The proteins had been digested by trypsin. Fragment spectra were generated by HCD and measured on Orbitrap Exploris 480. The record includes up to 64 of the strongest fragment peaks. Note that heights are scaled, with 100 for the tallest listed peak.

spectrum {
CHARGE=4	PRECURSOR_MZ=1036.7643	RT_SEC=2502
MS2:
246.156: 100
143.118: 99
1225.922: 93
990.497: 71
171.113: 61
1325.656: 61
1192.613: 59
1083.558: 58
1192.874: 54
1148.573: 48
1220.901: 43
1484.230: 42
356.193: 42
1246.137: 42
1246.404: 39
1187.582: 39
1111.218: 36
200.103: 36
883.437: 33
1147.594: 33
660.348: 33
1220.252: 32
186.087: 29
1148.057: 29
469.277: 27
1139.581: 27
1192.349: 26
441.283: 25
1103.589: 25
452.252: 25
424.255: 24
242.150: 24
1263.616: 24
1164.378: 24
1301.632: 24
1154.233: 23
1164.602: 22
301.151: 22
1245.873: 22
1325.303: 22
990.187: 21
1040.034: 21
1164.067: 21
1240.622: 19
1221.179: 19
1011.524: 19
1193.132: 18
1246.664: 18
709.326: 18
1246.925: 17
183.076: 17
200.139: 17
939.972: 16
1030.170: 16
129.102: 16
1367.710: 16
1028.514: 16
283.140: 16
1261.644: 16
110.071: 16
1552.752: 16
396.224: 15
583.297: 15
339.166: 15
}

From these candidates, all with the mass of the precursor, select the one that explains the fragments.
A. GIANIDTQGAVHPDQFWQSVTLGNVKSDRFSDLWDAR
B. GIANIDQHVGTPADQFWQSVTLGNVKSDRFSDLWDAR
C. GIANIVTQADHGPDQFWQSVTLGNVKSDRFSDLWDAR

The answer is A.

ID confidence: 99%
Fragment annotation: 246.156: y2, 660.348: y5, 583.297: y9++, 883.437: y15++, 939.972: y16++, 990.497: y17++, 1040.034: y18++, 1083.558: y19++, 1147.594: y20++, 1240.622: y21++, 1484.230: y25++, 1552.752: y26++, 1111.218: y29+++, 1187.582: y31+++, 1225.922: y32+++, 1263.616: y33+++, 1301.632: y34+++, 1325.303: y35+++, 171.113: b2, 242.150: b3, 356.193: b4, 469.277: b5, 339.166: b4-NH3, 452.252: b5-NH3, 143.118: a2, 441.283: a5, 186.087: int(AN), 110.071: imm H